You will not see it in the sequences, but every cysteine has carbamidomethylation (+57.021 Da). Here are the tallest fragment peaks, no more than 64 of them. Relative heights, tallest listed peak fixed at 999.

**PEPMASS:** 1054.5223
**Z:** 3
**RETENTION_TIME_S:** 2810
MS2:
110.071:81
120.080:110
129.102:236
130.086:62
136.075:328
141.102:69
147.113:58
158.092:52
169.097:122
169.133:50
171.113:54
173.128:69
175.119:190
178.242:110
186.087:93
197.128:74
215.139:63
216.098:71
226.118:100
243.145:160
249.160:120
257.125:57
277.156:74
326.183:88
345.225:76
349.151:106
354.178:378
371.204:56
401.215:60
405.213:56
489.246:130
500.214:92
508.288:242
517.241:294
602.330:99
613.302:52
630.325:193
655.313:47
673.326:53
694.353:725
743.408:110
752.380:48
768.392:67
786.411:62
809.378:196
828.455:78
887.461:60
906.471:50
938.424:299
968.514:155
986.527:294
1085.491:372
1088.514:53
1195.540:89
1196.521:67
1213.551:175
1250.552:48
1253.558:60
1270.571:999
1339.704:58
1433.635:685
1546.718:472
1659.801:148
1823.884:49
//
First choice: GTKNGNTITVPAGQYILYGQFEDGEYGIR (99%)
PTMs: none; Formula: C141H213N37O46; Bond coverage: 18 of 28; Order not fixed by the main ion series: G1-N4, G5-T7, P11-Q14, G24-E25, G27-I28
Interpreted peaks: 120.080 imm. F; 136.075 imm. Y; 141.102 int PA-CO; 158.092 y1-NH3; 169.097 int PA; 169.133 int VP-CO; 171.113 int GI; 175.119 y1; 186.087 int GQ; 197.128 int VP; 215.139 int TI; 216.098 int NT; 226.118 int PAG; 243.145 int KN; 249.160 int YI-CO; 257.125 int AGQ; 277.156 int YI; 345.225 y3; 349.151 int GQY; 354.178 int PAGQ; 401.215 b4; 405.213 int QYI; 508.288 y4; 517.241 int PAGQY; 630.325 int PAGQYI; 655.313 b7-H2O; 673.326 b7; 694.353 y6; 786.411 b8; 809.378 y7; 887.461 b9; 938.424 y8; 968.514 b10-H2O; 986.527 b10; 1085.491 y9; 1088.514 y19++; 1195.540 y10-H2O; 1196.521 y10-NH3; 1213.551 y10; 1270.571 y11; 1339.704 b14; 1433.635 y12; 1546.718 y13; 1659.801 y14

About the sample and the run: Species: Prevotella intermedia ATCC 25611 = DSM 20706. Sample details: strain: ATCC 25611; medium: brain-heart infusion and tryptic soy broth with hemin, vitamin K and cysteine; time: 24 h growth. Proteolytic enzyme: trypsin. Tandem mass spectra were obtained on Orbitrap Fusion Lumos.